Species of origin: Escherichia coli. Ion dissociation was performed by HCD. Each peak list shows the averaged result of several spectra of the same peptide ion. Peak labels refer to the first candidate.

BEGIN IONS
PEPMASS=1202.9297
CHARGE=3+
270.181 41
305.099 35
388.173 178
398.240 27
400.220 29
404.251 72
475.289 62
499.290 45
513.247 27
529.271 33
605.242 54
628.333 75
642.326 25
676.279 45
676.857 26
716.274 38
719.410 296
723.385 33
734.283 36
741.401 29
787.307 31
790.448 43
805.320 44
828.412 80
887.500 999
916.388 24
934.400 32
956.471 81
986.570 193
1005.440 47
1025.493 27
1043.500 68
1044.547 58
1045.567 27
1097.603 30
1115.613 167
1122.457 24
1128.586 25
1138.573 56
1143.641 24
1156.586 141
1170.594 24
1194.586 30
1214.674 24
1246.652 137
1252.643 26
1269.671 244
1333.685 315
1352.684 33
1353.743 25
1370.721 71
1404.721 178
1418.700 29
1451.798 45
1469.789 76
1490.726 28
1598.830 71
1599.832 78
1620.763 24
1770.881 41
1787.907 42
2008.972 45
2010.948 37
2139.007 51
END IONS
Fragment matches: y12+ at 1143.641, y13+ at 1214.674, y17+ at 1599.832, b3+ at 270.181
Putative peptide: VAVVGAMSGPVAQYGDQEFTGAEQAVADIN(+0.98)AKGGIKG
ID confidence: 60%
Other contenders: something else (prob. 40%)